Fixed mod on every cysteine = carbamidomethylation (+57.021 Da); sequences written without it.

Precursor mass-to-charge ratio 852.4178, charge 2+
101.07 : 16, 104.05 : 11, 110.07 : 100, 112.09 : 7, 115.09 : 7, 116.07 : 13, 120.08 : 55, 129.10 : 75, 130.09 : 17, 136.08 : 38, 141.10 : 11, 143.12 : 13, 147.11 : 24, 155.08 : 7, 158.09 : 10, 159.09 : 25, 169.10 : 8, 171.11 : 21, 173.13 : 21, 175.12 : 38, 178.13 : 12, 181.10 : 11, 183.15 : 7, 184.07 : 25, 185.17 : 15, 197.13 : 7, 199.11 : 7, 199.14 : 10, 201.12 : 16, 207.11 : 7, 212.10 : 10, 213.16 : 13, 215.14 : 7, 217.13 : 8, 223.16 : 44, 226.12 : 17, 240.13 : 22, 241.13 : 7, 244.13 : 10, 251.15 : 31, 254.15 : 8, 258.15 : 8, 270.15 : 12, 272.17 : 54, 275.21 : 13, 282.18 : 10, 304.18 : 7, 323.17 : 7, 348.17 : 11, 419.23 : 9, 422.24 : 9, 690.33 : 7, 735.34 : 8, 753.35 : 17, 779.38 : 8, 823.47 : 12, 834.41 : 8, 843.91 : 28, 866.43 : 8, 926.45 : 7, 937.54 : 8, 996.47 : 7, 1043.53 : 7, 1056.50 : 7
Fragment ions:
y1 +R	175.12
y8	1056.50
b7	779.38
b8 +F	926.45
y1-NH3	158.09
precursor-NH3^2	843.91
imm Q	101.07
imm M	104.05
imm R-NH3	112.09
imm F	120.08
imm Y	136.08
Interpretation: RGLSAYMFFANE[Methyl]QR [less likely]
Neutral mass: 1702.821 Da

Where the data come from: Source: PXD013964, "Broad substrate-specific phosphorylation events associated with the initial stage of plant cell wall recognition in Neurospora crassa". Organism(s): Neurospora crassa. Conditions of this sample: strain: FGSC 2489; genotype: wild type; medium: Vogel's salts, pre-grown on 2% sucrose; treatment: D-galacturonic acid + L-rhamnose; dose: 1 mM each; time: 2 minute. The proteins underwent trypsin digestion. Measurements were performed with Q Exactive as the instrument.